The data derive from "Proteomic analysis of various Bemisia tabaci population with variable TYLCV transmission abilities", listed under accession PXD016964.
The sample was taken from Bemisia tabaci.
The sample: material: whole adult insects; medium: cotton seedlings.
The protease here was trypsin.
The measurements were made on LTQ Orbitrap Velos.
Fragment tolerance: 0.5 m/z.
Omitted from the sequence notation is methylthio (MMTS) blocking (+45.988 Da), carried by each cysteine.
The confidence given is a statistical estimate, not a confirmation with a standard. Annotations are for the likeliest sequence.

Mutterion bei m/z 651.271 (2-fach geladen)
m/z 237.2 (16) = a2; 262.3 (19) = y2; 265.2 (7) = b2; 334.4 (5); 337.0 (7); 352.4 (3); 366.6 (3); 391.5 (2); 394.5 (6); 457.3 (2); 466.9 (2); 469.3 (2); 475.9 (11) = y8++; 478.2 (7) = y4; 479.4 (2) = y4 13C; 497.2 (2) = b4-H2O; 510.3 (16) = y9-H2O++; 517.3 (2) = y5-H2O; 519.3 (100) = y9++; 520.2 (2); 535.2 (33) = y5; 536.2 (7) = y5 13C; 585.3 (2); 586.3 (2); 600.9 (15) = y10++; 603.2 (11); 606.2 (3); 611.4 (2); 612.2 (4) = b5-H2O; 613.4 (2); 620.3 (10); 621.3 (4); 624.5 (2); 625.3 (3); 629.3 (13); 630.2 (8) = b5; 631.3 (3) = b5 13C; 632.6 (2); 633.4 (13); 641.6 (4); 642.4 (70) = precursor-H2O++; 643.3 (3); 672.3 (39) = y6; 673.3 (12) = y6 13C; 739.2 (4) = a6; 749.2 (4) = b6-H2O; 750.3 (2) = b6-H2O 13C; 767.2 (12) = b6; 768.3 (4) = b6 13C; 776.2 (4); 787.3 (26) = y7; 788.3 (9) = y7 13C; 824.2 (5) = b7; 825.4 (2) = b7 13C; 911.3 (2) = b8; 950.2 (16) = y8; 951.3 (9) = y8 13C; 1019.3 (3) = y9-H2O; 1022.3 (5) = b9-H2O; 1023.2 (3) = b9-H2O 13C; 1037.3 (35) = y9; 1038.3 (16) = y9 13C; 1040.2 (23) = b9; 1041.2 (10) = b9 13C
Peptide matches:
  TYSYDHGSESR | 0.99
Modifications: none; Monoisotopic mass: 1300.5320 Da; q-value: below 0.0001; Protein: Ig-like domain-containing protein (BEMITA_LOCUS3583, A0A9P0EYA0); Position in protein: 1996-2006; Protein's organism: Bemisia tabaci; Measured neutral mass: 1300.527 Da; Order not fixed by the main ion series: S10-R11